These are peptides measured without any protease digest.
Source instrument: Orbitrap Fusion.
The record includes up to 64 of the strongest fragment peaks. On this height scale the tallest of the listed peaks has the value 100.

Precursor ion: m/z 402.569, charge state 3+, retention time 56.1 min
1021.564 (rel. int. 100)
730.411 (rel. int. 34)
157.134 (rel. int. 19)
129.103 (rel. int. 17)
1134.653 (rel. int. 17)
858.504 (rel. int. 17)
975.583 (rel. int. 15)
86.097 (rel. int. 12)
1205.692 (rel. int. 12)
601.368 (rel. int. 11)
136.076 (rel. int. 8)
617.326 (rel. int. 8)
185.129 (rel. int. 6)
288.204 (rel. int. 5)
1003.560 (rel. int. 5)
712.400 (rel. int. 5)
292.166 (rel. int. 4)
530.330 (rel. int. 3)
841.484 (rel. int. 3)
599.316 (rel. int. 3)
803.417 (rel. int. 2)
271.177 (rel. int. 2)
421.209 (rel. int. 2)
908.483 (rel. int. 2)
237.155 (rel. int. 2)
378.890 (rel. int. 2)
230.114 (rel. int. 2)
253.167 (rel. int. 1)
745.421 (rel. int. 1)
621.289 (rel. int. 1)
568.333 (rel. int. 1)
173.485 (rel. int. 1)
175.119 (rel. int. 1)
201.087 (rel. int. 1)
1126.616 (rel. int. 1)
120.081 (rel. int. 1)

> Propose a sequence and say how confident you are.
#1 ALYKEAELRL: confident

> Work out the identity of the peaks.
1021.564 → y8
730.411 → y6
157.134 → a2
1134.653 → y9
858.504 → y7
86.097 → imm(L/I)
1205.692 → precursor
601.368 → y5
136.076 → imm(Y)
185.129 → b2
288.204 → y2
1003.560 → y8-H2O
712.400 → y6-H2O
292.166 → internal YK
530.330 → y4
841.484 → y7-NH3
271.177 → y2-NH3
421.209 → internal YKE
378.890 → y9(3+)
201.087 → internal EA